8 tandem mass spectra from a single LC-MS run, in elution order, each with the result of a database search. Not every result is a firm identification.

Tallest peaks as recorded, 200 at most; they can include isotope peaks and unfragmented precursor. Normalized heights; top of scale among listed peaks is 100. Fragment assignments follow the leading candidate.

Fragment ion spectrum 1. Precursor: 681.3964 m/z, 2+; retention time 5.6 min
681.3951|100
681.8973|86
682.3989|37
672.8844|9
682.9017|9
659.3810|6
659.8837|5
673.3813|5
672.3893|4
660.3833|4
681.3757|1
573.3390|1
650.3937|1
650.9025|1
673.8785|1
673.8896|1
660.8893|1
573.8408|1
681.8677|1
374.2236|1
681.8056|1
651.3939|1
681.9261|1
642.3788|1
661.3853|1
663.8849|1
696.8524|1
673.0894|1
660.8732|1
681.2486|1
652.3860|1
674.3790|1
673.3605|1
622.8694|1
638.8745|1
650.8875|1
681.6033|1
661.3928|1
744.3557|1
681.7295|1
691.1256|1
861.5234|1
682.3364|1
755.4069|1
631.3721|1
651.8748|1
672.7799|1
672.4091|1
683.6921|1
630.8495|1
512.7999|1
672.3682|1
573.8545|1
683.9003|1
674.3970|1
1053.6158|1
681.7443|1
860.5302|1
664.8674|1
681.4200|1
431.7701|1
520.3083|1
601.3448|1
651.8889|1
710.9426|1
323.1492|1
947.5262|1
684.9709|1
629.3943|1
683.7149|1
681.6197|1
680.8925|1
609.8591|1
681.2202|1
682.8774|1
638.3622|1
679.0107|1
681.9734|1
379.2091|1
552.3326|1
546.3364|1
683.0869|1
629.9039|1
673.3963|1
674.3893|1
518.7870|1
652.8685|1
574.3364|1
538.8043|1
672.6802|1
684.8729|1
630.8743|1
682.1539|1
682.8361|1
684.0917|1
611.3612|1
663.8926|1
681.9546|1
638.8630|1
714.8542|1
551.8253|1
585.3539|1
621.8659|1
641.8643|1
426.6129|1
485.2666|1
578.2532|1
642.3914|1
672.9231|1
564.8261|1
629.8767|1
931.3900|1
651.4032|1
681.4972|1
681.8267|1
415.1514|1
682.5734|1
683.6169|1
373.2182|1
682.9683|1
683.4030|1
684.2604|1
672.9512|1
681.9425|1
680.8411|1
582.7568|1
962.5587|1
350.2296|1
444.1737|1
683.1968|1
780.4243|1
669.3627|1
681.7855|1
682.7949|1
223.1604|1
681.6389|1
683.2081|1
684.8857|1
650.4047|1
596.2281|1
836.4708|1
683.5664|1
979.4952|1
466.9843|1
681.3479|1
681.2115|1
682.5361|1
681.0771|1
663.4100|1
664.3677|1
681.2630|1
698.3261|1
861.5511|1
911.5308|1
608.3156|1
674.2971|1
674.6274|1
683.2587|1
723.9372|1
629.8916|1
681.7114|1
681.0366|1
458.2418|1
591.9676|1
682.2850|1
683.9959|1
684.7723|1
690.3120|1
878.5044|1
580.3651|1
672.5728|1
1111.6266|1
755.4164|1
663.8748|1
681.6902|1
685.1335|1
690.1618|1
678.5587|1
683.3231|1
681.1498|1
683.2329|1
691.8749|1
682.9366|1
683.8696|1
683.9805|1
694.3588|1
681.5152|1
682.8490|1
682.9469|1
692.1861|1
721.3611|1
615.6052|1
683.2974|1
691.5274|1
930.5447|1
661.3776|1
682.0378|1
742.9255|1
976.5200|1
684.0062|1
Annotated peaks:
y3 373.22
y6 755.41
y7 911.53
y9 1111.63
b7 860.53
b9²⁺ 573.34
b10²⁺ 621.87
b9-NH3²⁺ 564.83
a2 223.16
parent-H2O²⁺ 672.39
parent-NH3²⁺ 672.88
parent²⁺ 681.40
b9²⁺+i 573.84
First choice: HIVTRPRERPT 90%

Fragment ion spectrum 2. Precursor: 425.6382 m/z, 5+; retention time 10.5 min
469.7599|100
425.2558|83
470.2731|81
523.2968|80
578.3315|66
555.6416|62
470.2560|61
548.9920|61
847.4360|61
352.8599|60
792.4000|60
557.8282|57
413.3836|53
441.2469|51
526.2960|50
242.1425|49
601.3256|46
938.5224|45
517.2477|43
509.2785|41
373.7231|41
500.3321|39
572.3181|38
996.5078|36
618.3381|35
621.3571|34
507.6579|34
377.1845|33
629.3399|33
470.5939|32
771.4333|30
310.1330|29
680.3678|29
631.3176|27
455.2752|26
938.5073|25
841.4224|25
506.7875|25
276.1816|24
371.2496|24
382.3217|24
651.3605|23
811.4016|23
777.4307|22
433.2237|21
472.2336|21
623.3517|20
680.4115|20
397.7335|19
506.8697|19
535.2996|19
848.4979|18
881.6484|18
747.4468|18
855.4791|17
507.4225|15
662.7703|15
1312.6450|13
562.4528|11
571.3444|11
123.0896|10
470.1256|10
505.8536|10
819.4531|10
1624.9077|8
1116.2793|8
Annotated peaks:
y5 680.41
y6²⁺ 397.73
y7²⁺ 441.25
y8 938.51
y8²⁺ 469.76
y9²⁺ 526.30
b3 433.22
b5 618.34
b6²⁺ 373.72
y6-NH3 777.43
b4-H2O 472.23
a2 276.18
First choice: RFEGKKPETLGSNTRLYK 90%

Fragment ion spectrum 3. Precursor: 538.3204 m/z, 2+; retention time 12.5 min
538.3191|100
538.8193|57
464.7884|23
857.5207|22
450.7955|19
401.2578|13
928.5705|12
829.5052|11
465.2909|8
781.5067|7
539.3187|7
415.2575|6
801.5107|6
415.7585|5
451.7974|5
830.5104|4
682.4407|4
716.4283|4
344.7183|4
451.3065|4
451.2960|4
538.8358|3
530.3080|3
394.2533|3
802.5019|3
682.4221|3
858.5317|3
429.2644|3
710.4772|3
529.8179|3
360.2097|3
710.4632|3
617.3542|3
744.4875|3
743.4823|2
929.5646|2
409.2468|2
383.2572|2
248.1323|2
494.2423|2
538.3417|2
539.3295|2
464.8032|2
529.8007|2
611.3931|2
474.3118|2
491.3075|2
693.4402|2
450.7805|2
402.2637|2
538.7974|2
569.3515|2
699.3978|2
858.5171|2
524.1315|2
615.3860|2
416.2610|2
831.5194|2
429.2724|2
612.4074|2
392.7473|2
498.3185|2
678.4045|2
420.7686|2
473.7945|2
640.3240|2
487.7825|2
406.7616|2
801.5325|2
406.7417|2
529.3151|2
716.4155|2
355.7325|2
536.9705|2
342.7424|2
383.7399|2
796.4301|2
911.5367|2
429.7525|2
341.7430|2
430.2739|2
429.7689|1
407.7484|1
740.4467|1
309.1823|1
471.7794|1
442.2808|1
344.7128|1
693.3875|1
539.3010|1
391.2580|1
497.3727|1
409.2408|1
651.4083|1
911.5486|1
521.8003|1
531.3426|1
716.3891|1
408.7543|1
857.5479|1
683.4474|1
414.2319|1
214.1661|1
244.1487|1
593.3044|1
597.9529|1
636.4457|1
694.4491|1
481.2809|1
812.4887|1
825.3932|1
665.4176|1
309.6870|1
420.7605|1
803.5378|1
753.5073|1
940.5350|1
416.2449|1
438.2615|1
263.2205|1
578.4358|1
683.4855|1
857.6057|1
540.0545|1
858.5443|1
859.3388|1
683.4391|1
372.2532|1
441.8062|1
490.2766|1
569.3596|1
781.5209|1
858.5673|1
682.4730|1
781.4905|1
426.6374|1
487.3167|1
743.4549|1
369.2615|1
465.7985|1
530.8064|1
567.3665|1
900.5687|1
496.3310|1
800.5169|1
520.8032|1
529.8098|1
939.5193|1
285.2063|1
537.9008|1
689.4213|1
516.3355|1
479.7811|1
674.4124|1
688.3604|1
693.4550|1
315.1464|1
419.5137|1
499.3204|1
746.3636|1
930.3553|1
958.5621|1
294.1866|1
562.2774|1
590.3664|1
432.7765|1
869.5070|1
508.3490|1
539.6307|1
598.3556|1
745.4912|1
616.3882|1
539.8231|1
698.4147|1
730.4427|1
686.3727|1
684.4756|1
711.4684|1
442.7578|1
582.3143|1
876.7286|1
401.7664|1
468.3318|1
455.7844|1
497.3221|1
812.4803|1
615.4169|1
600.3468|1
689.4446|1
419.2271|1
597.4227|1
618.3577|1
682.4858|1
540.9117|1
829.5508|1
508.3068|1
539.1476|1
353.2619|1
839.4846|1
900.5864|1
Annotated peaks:
y3 360.21
y5 615.39
y6 743.48
y7 857.52
y7²⁺ 429.26
b5 617.35
b5²⁺ 309.18
b6 716.42
b7 829.51
b7²⁺ 415.26
b8 928.57
b8²⁺ 464.79
y5-NH3 598.36
y8-NH3 911.54
b3-H2O 315.15
b6-H2O 698.41
b6-NH3 699.40
b7-NH3 812.49
b7-NH3²⁺ 406.74
b8-NH3 911.55
b8-H2O²⁺ 455.78
a7 801.51
parent-H2O²⁺ 529.32
parent-NH3²⁺ 529.80
parent²⁺ 538.32
RVL internal 369.26
RVLV internal 468.33
NKRV internal 498.32
b7²⁺+i 415.76
b7²⁺+2i 416.26
y7²⁺+i 429.77
y7²⁺+2i 430.27
b8²⁺+i 465.29
NKRV internal+i 499.32
parent²⁺+i 538.82
y5+i 616.39
b5+i 618.36
b7+i 830.51
b7+2i 831.52
y7+i 858.52
First choice: FANKRVLVE 99%

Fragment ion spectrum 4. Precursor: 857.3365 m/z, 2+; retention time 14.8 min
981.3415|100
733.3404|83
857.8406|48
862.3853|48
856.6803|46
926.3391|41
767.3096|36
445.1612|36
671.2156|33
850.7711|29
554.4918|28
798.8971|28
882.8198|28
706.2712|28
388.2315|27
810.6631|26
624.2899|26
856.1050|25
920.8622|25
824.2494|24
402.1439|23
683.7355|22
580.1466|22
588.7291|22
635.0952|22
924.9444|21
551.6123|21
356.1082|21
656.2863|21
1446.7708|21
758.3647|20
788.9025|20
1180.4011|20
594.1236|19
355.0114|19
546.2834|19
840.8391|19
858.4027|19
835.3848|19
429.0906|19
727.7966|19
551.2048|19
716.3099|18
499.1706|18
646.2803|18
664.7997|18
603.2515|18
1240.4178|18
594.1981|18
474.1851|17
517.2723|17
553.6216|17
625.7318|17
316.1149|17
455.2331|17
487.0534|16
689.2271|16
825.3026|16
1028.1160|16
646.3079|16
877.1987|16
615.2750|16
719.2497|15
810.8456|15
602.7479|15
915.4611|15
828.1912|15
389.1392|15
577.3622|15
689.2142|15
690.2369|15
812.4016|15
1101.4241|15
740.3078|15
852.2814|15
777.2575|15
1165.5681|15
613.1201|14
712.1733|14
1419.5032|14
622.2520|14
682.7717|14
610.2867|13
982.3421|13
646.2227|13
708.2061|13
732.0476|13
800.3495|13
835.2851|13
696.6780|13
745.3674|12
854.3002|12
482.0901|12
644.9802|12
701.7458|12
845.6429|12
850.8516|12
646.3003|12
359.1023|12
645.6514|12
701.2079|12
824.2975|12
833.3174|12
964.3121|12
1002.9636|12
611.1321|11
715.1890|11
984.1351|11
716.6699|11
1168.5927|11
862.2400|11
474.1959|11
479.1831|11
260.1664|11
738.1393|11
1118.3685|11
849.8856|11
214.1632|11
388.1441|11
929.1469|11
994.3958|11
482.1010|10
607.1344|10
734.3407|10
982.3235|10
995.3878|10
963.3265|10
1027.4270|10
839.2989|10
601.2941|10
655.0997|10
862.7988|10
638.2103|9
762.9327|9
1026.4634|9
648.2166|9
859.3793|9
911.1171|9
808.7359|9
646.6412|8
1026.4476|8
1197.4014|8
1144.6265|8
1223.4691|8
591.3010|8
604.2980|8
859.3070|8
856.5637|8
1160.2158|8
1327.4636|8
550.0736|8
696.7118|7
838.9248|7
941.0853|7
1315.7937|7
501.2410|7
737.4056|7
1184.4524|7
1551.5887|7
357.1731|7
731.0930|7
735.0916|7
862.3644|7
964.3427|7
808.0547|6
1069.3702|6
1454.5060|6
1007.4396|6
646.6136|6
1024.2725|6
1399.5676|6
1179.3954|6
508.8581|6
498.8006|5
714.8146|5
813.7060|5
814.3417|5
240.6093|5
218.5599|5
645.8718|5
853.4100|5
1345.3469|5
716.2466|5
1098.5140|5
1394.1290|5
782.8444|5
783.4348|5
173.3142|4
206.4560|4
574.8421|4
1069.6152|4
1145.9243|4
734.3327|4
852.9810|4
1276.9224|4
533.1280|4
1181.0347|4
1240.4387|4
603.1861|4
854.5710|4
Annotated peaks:
y2 260.17
y4 517.27
y5 646.31
y6 733.34
y7 862.39
b3 316.11
b4 445.16
b6 689.23
b7 852.28
b8 981.34
b10 1197.40
b12 1454.51
y6-NH3 716.31
y8-H2O 1007.44
b6-H2O 671.22
b8-H2O 963.33
b10-H2O 1179.40
a7 824.30
b6+i 690.24
y6+i 734.34
b8+i 982.34
First choice: GEEEEDYESEEQLQ 90%

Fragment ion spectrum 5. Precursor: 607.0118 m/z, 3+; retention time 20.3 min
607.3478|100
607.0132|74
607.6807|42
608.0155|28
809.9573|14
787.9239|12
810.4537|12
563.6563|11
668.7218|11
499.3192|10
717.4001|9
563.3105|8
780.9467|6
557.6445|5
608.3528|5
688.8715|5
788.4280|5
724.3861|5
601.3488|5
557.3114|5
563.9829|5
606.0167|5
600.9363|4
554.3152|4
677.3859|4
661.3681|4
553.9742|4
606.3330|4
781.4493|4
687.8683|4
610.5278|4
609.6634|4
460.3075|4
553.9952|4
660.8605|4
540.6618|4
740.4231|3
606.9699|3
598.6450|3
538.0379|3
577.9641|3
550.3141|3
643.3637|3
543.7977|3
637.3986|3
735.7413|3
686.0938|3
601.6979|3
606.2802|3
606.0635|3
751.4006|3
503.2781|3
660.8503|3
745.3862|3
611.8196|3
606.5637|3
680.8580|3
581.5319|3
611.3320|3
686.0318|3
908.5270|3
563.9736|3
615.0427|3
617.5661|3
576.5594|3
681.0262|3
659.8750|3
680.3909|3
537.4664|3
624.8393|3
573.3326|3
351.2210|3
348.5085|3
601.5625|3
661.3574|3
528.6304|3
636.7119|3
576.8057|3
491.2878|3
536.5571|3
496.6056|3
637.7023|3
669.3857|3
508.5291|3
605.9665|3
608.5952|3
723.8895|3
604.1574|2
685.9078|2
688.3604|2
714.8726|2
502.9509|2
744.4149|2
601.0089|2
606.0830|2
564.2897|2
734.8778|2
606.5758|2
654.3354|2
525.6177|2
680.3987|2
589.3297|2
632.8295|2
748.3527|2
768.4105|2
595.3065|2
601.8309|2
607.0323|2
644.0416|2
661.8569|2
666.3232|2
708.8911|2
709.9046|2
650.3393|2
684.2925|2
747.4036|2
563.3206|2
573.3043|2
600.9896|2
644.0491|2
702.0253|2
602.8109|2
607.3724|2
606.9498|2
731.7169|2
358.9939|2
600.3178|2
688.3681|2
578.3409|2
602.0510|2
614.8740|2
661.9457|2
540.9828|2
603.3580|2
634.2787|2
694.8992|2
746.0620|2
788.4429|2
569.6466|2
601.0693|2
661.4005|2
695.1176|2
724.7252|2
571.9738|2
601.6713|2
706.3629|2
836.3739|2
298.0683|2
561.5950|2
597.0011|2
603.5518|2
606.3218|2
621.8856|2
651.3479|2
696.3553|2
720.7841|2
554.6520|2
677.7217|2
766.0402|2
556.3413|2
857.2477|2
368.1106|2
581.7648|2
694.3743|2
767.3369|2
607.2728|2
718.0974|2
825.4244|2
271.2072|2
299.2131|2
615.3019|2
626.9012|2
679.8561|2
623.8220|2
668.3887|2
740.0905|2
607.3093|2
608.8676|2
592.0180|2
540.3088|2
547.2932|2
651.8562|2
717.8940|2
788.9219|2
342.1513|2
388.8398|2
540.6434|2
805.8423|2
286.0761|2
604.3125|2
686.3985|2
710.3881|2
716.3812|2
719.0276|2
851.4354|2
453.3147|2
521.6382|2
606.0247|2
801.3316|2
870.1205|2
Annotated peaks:
y4 460.31
y12²⁺ 660.85
y13²⁺ 717.40
y15²⁺ 809.96
y15³⁺ 540.31
b5 499.32
b6 556.34
b14²⁺ 723.89
b15²⁺ 787.92
y11-NH3²⁺ 623.82
y13-NH3²⁺ 708.89
b14-H2O²⁺ 714.87
parent-H2O³⁺ 601.01
parent³⁺ 607.01
y15³⁺+i 540.64
y15³⁺+2i 540.98
parent-H2O³⁺+i 601.35
y12²⁺+i 661.36
y12²⁺+2i 661.86
b15²⁺+i 788.43
y15²⁺+i 810.45
First choice: SIGKIGGAQNRNYSKLL 90%

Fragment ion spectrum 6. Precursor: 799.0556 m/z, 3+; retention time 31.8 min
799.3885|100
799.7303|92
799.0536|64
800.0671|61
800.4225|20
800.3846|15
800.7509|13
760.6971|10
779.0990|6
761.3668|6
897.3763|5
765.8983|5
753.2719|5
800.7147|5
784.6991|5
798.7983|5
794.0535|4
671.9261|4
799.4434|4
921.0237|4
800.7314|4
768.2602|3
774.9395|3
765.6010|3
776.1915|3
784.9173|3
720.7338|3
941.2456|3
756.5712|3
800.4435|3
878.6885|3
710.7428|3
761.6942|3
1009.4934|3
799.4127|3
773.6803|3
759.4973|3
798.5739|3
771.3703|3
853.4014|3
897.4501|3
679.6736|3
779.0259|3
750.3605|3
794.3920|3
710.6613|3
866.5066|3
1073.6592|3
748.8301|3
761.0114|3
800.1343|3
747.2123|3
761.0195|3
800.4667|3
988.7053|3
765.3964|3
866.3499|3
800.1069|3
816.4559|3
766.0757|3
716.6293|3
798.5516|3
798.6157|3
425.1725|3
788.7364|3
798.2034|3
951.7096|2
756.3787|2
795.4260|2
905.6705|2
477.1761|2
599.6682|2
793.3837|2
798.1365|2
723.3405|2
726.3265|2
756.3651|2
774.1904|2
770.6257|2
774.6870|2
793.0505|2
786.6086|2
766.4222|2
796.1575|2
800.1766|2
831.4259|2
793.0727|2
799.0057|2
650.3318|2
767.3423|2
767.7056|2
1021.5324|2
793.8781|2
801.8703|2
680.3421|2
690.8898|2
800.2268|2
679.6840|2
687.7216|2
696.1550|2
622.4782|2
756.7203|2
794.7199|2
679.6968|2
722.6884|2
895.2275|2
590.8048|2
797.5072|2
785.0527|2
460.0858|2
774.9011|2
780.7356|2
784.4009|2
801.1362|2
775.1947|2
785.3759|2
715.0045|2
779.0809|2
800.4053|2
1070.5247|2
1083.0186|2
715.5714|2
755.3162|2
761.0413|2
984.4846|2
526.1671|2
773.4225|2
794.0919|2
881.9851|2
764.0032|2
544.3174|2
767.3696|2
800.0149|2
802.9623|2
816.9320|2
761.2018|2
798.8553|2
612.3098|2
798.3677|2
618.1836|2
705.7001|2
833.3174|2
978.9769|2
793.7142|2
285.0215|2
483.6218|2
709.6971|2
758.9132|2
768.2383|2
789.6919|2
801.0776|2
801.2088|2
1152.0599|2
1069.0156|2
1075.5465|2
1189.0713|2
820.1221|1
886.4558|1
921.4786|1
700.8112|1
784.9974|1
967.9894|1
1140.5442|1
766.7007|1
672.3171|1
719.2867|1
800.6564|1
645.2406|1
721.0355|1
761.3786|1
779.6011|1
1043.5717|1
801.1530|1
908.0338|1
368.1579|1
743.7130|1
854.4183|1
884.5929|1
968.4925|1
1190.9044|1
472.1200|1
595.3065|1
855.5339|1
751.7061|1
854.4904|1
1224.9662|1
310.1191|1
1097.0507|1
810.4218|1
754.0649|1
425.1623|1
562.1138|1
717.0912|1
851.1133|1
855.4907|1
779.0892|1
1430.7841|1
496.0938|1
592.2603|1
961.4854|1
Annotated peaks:
y3 368.16
y4 425.17
y6 719.29
y7 866.35
y16²⁺ 967.99
b13²⁺ 765.40
b18²⁺ 1083.02
b19²⁺ 1140.54
y17-H2O²⁺ 1009.49
b8-H2O 921.48
parent-H2O³⁺ 793.05
parent³⁺ 799.05
parent-H2O³⁺+i 793.38
parent-H2O³⁺+2i 793.71
parent³⁺+i 799.39
parent³⁺+2i 799.73
parent³⁺+3i 800.07
y16²⁺+i 968.49
First choice: ETETPRPKDFLSKFYMGHDP 60%

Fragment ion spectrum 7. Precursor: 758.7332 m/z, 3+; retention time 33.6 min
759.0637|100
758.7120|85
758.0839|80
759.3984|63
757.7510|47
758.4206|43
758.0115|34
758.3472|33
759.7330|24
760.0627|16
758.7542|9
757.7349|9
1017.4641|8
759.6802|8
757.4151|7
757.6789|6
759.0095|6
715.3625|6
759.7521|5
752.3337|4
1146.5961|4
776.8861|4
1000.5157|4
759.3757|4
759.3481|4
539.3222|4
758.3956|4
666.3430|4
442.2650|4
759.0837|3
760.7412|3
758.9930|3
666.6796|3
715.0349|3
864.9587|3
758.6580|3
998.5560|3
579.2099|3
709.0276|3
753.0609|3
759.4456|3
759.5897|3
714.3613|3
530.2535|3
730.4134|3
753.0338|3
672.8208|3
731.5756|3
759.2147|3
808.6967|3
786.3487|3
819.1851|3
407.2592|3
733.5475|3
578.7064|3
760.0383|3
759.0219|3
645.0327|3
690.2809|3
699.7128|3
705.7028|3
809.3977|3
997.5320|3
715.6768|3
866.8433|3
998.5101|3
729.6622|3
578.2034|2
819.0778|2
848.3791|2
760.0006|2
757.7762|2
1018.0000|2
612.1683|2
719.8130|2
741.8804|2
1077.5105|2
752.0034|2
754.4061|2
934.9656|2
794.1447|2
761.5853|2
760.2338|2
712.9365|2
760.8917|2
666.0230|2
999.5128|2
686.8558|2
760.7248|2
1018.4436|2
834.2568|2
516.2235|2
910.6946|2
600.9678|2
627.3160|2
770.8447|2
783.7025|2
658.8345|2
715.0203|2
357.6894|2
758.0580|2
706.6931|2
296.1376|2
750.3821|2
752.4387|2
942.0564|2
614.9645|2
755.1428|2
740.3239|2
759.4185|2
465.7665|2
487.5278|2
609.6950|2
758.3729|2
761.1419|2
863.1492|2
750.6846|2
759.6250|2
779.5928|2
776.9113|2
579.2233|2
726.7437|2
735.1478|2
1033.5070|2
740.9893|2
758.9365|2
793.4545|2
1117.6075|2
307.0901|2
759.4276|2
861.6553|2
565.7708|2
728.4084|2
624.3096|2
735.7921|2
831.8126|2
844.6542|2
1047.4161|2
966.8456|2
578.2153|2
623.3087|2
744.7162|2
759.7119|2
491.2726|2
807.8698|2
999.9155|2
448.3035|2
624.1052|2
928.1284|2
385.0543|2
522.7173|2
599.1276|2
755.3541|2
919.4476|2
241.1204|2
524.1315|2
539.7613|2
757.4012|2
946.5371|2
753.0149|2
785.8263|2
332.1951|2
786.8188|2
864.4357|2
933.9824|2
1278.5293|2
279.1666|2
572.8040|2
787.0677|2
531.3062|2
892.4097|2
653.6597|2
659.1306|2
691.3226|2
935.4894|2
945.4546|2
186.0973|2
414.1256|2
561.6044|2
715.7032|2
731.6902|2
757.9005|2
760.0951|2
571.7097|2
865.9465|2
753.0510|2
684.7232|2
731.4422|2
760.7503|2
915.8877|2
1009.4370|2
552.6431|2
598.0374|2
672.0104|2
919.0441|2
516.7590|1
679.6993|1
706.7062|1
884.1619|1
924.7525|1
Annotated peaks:
y2 279.17
y3 407.26
y7 793.45
y16²⁺ 864.96
b7 714.36
b7²⁺ 357.69
b10 1077.51
b12²⁺ 623.31
b15²⁺ 776.89
b19²⁺ 998.51
b10-H2O²⁺ 530.25
parent-NH3³⁺ 753.06
First choice: LASHHPADFTPAVHASLDKFL 45% or LASHHPADFTPAVHASLDKFI 45%
Mass alone cannot separate the I and L versions.

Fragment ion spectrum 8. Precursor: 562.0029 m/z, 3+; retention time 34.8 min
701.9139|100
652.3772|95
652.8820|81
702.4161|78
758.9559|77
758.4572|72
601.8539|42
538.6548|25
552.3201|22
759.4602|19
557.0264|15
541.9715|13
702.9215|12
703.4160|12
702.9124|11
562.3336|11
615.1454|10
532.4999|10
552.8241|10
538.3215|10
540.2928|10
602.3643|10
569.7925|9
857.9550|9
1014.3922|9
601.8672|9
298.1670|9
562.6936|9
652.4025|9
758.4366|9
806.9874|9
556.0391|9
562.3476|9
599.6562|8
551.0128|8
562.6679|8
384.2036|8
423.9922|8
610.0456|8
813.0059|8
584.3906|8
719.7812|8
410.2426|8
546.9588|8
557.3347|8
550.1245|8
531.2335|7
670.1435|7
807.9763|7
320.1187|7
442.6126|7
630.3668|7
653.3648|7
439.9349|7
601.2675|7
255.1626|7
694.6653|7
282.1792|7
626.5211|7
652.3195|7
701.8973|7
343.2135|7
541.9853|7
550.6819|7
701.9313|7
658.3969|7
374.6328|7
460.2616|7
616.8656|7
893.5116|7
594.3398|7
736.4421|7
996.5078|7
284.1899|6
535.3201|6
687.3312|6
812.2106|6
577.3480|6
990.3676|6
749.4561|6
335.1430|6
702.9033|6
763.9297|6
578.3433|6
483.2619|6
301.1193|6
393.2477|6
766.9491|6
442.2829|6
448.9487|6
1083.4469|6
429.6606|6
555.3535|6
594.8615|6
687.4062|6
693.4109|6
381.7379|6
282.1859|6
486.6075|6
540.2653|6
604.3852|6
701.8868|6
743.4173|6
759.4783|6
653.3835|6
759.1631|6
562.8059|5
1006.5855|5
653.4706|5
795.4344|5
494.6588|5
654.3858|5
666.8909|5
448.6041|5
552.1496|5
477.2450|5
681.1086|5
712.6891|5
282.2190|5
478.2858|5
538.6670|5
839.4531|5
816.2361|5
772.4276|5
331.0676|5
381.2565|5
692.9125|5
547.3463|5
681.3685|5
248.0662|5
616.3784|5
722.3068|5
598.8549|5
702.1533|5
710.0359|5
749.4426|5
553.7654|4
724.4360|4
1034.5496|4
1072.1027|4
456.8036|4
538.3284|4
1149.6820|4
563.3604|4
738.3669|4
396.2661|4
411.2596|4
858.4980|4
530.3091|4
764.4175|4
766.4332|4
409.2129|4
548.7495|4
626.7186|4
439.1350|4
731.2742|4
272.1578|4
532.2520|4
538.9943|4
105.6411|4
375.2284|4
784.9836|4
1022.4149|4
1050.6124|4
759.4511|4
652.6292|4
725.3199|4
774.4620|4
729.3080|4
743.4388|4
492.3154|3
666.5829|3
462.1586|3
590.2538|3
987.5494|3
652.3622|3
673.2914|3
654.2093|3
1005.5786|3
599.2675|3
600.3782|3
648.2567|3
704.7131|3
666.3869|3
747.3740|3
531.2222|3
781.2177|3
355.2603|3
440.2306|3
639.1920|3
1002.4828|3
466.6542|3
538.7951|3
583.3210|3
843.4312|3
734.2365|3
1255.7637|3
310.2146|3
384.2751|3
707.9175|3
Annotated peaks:
y5 577.35
y10²⁺ 552.32
y11²⁺ 601.85
y12²⁺ 652.38
y13²⁺ 701.91
y14²⁺ 758.46
y15²⁺ 806.99
y15³⁺ 538.32
b3 282.18
b4 381.26
b14²⁺ 724.44
y9-NH3 987.55
y13-H2O²⁺ 692.91
b8-H2O 749.46
PLV internal 310.21
PLVT internal 411.26
y10²⁺+i 552.82
y12²⁺+i 652.88
y12²⁺+2i 653.38
y13-H2O²⁺+i 693.41
y13²⁺+i 702.42
y13²⁺+2i 702.91
y13²⁺+2i 702.92
y13²⁺+3i 703.42
y14²⁺+i 758.96
y14²⁺+2i 759.45
y14²⁺+2i 759.46
First choice: APLVTVVSSPRARLFA 90%

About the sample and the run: Sample origin: Mus musculus. Recorded for this sample: material: liver; extract: endogenous peptide extract. A protease was not used on the sample before the peptides were measured. Instrument = timsTOF HT.